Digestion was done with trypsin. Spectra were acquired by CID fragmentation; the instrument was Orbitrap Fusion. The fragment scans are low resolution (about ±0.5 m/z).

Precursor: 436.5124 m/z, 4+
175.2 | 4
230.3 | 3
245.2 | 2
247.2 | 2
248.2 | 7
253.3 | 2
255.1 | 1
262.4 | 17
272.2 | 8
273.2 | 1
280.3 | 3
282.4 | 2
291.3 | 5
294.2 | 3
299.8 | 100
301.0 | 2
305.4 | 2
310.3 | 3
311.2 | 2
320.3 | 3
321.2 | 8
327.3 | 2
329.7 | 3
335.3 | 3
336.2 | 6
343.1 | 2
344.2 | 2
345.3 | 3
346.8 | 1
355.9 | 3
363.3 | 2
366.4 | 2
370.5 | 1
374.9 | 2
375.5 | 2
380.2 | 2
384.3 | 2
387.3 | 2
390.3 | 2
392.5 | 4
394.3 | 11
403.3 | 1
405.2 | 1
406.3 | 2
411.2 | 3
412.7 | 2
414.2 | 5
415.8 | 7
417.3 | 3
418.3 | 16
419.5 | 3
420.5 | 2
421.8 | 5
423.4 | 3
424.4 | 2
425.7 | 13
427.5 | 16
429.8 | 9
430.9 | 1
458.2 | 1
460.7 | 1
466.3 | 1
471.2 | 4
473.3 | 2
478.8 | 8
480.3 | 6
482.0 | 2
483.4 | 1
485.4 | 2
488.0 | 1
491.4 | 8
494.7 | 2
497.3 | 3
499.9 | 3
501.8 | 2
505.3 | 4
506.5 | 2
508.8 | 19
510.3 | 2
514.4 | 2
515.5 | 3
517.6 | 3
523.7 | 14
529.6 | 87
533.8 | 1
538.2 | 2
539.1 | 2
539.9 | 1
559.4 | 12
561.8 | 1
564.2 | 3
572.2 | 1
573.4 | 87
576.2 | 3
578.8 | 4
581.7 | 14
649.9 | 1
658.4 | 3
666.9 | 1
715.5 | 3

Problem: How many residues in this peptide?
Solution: The peptide is 11 residues long.

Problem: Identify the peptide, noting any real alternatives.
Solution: (tmt)-K(tmt)AEATGEK(ac)RPR [confident, 99%]

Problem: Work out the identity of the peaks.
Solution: y1 = 175.2, y6+++ = 262.4, y2 = 272.2, y4++ = 299.8, b3++ = 394.3, b4++ = 429.8, b9+++ = 491.4, b6++ = 508.8, b10+++ = 523.7, a1 = 559.4, b7++ = 573.4